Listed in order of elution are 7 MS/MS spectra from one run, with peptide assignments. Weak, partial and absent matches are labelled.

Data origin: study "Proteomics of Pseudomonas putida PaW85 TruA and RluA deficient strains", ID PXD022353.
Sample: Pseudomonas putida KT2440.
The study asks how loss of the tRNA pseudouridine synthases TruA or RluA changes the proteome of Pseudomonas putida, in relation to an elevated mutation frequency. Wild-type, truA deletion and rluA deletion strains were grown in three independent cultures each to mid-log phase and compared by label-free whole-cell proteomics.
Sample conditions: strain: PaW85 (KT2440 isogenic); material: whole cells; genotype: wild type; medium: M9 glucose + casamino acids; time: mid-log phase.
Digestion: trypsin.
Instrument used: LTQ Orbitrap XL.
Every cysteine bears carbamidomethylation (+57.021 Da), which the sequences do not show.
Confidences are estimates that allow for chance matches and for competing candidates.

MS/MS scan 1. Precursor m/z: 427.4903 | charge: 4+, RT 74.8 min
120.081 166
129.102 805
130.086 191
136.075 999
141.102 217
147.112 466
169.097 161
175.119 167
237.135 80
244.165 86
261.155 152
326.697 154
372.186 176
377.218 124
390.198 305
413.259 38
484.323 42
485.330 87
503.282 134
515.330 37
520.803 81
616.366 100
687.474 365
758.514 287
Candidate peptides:
1) LKHHPVISQYLEGGK picked at isotope +1, probability 0.90
Protein: Electron transfer flavoprotein-ubiquinone oxidoreductase (PP_4203, Q88F95)
Fragment annotation: 129.102 = y1-H2O, 130.086 = y1-NH3, 136.075 = immonium Y, 147.112 = y1, 261.155 = y3, 372.186 = y4-H2O, 390.198 = y4, 413.259 = b7^2, 503.282 = y5, 520.803 = b9^2

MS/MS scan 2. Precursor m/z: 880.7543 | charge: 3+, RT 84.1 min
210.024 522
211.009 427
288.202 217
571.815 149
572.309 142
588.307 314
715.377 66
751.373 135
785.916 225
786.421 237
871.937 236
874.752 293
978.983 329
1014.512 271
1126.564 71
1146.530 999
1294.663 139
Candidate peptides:
1) ASTESHADVGDKANDALRVN[+0.9840]GNELR, probability 0.85
Protein: NAD-specific glutamate dehydrogenase (gdhB, Q88L55)
Fragment annotation: 288.202 = y2, 571.815 = y10^2, 588.307 = y5, 785.916 = y14^2, 786.421 = y14^2 13C, 871.937 = y16^2, 874.752 = parent-H2O^3, 978.983 = y18^2, 1014.512 = y19^2

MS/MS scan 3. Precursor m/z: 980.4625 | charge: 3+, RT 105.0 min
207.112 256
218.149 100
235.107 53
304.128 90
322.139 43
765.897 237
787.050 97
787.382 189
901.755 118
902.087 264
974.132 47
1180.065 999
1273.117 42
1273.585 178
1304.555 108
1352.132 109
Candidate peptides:
1) AYSAGEPEACKQDHCADRVSFGAVLAK picked at isotope +2, probability 0.60
Fragment annotation: 207.112 = a2, 218.149 = y2, 235.107 = b2, 304.128 = b3-H2O, 322.139 = b3, 765.897 = y14^2, 901.755 = y25^3, 902.087 = y25^3 13C, 1180.065 = y21^2, 1352.132 = y25^2

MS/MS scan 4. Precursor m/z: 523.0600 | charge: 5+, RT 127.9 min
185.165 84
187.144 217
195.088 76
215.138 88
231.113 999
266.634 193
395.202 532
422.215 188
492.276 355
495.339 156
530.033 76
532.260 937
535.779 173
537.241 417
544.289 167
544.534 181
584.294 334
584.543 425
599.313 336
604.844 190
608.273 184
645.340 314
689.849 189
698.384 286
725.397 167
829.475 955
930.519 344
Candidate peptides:
1) EFCGHGIGKVFHEEPQILHYGR picked at isotope +1, probability 0.60
Fragment annotation: 266.634 = y4^2, 395.202 = y3, 492.276 = y8^2, 532.260 = y4, 608.273 = b11-NH3^2, 645.340 = y5, 689.849 = y11^2

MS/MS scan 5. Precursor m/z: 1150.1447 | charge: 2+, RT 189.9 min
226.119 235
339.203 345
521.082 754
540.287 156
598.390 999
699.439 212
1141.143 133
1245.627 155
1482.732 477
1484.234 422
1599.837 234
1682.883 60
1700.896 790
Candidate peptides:
1) ALRDINQFTADQLLTPQIIK picked at isotope +1, probability 0.60
Fragment annotation: 226.119 = int PQ, 339.203 = int PQI, 598.390 = y5, 699.439 = y6, 1141.143 = parent-NH3^2, 1245.627 = b11, 1599.837 = b14, 1682.883 = b15-H2O, 1700.896 = b15

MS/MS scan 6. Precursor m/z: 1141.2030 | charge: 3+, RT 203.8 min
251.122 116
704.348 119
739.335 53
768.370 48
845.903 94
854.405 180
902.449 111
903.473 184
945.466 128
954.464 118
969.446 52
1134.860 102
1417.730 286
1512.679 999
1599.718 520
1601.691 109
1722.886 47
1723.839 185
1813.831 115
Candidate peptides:
1) FMSGNQYVKETLHATLSPSMDIMVSSNFER picked at isotope +2, probability 0.60
Fragment annotation: 251.122 = a2, 739.335 = y6, 768.370 = b13^2, 845.903 = b15-NH3^2, 854.405 = b15^2, 902.449 = b16-NH3^2, 945.466 = b17-H2O^2, 954.464 = b17^2, 969.446 = y8, 1134.860 = parent-NH3^3, 1512.679 = y13, 1599.718 = y14, 1813.831 = y16

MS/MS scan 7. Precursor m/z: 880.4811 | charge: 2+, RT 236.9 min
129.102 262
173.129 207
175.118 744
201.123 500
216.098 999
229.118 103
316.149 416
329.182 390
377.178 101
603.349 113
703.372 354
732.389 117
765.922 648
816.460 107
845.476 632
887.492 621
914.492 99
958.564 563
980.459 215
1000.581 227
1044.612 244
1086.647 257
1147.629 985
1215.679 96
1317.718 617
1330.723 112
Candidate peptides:
1) IDSLDEKILELISDR picked at isotope +1, probability 0.99
Protein: Bifunctional chorismate mutase/prephenate dehydratase (pheA, Q88M06)
Fragment annotation: 175.118 = y1, 201.123 = a2, 229.118 = b2, 316.149 = b3, 377.178 = y3, 603.349 = y5, 732.389 = y6, 765.922 = y13^2, 845.476 = y7, 914.492 = b8, 958.564 = y8, 1086.647 = y9, 1215.679 = y10, 1330.723 = y11